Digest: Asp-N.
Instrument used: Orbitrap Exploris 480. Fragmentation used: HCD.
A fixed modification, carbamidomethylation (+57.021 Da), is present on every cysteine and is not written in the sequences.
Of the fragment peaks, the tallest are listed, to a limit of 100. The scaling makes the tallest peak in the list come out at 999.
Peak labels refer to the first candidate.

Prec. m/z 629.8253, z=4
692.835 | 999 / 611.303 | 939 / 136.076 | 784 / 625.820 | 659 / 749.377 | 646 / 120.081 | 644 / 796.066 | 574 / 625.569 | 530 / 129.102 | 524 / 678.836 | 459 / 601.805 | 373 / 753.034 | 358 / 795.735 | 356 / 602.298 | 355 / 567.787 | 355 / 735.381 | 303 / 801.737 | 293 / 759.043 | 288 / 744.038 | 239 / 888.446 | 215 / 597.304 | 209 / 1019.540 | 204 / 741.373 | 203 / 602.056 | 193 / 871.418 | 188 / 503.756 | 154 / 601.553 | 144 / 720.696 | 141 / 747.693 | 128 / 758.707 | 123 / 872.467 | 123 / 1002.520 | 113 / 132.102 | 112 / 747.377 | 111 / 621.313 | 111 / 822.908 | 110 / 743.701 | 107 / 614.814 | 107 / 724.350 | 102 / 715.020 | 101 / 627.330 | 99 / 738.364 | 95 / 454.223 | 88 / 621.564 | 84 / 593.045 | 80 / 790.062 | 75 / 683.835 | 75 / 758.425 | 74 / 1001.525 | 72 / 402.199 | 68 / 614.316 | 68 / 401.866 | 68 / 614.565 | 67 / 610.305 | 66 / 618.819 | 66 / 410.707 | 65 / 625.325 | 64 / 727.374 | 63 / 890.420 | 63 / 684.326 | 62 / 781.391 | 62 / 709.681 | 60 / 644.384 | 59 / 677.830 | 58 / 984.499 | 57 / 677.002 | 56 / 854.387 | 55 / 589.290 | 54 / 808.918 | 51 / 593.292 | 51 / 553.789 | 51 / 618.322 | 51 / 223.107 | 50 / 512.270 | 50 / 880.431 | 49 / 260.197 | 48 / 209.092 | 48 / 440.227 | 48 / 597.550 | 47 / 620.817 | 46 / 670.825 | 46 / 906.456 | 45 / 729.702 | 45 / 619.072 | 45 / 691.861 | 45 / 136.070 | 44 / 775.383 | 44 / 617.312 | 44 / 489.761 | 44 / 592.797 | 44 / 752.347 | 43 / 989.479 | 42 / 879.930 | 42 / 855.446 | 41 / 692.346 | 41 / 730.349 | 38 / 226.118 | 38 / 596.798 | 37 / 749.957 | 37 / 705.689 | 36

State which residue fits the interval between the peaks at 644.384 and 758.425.
Taking the difference yields 114.041, in agreement with asparagine (N), residue mass 114.043.

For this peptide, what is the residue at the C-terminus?
Leucine or isoleucine, i.e. L/I.

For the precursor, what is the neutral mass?
2515.272 Da. Working: subtract the proton mass 1.00728 from the m/z, then multiply by 4.

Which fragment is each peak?
- 132.102: y1
- 260.197: y2
- 644.384: y5
- 758.425: y6
- 872.467: y7
- 1019.540: y8
- 691.861: y11^2
- 410.707: b6^2
- 454.223: b7^2
- 503.756: b8^2
- 567.787: b9^2
- 611.303: b10^2
- 692.835: b11^2
- 749.377: b12^2
- 822.908: b13^2
- 879.930: b14^2
- 677.002: b16^3
- 715.020: b17^3
- 753.034: b18^3
- 795.735: b19^3
- 855.446: y7-NH3
- 1002.520: y8-NH3
- 747.377: y12-NH3^2
- 890.420: b7-NH3
- 989.479: b8-NH3
- 602.298: b10-H2O^2
- 683.835: b11-H2O^2
- 684.326: b11-NH3^2
- 871.418: b14-NH3^2
- 625.325: parent-H2O^4
- 625.569: parent-NH3^4
- 402.199: internal SVQS
- 120.081: imm. F
- 136.076: imm. Y
- 625.820: parent-NH3^4 iso1
- 796.066: b19^3 iso1
- 880.431: b14^2 iso1

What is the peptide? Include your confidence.
TNRRYESVQSYLFNNRNNKI (99%)

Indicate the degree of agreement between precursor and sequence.
m/z calculated: 629.8243. Resulting error: +1.6 ppm.

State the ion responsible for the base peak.
For m/z 692.835, the assignment is b11^2: the first 11 residues (TNRRYESVQSY), charge 2+.

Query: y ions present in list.
y1, y2, y5, y6, y7, y8 and y11.

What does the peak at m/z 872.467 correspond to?
What appears at m/z 872.467 is y7, namely the last 7 residues (NNRNNKI), charge 1+.